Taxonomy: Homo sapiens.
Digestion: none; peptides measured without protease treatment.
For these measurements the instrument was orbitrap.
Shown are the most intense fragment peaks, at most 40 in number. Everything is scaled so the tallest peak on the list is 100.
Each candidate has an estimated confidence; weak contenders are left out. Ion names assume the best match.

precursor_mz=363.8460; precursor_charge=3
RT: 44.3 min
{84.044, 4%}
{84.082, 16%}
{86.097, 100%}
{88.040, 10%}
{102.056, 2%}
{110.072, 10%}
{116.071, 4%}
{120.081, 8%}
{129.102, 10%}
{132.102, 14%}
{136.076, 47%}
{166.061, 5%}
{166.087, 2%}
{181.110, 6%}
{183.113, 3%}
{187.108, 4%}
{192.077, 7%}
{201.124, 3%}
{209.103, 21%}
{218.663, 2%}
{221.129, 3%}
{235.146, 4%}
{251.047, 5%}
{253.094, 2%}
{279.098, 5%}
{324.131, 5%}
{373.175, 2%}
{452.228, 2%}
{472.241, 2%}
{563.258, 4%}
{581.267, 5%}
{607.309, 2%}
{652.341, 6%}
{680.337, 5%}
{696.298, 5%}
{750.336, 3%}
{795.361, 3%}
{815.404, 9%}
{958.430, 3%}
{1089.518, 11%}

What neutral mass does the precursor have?
1088.516 Da, obtained as 3 × (m/z − 1.00728).

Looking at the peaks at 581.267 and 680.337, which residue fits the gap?
The spacing comes out at 99.070. That corresponds to valine (V), residue mass 99.068.

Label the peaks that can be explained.
132.102 [y1]; 209.103 [b2]; 324.131 [b3]; 452.228 [b4]; 581.267 [b5]; 680.337 [b6]; 958.430 [b8]; 563.258 [b5-H2O]; 181.110 [a2]; 652.341 [a6]; 1089.518 [precursor]; 253.094 [internal HD]; 279.098 [internal YD]; 373.175 [internal DKE]; 472.241 [internal DKEV]; 84.044 [imm E-H2O]; 84.082 [imm K-NH3]; 86.097 [imm L/I]; 88.040 [imm D]; 102.056 [imm E]; 110.072 [imm H]; 136.076 [imm Y]

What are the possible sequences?
1) AHDKEVYDI: almost certain, 99%

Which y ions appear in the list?
y1.

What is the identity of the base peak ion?
m/z 86.097 represents imm L/I, namely the immonium ion of leucine or isoleucine.

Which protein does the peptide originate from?
DDB1- and CUL4-associated factor 7 (DCAF7, P61962), residues 172 to 180.

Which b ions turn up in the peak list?
b2, b3, b4, b5, b6 and b8.